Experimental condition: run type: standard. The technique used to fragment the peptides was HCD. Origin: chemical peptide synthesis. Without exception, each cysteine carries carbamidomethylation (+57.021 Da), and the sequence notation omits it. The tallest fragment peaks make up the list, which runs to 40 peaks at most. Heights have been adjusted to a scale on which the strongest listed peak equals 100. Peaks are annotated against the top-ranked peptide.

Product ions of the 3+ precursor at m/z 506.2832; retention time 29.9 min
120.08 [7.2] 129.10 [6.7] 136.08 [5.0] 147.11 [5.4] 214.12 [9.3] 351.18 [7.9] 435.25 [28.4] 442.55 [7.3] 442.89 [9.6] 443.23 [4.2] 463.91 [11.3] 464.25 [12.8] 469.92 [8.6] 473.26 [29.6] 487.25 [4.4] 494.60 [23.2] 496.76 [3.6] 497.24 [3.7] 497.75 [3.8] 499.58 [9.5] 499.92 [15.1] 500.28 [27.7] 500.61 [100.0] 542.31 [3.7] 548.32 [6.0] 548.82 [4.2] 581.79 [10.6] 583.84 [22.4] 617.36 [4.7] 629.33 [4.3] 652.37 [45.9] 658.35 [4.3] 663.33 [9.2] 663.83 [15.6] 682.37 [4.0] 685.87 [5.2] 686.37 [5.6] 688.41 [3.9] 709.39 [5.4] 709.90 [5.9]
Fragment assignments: {"y1 +K": 147.11, "y6": 688.41, "y9++ +FLF": 548.32, "y10++ +A": 583.84, "y11++ +H": 652.37, "y11+++": 435.25, "y12++ +N": 709.39, "y12+++": 473.26, "b2 +VN": 214.12, "b3 +H": 351.18, "b6 +AFL": 682.37, "b12++": 685.87, "y1-H2O": 129.10, "precursor-NH3+++": 500.61, "imm F": 120.08, "b12++ M+1": 686.37}
Call: VNHAFLFAVRSQK 0.99
Intensity explained: 58%
Backbone bonds with an ion: 7 of 12
Stretches of unproven order: F5-L6, A8-Q12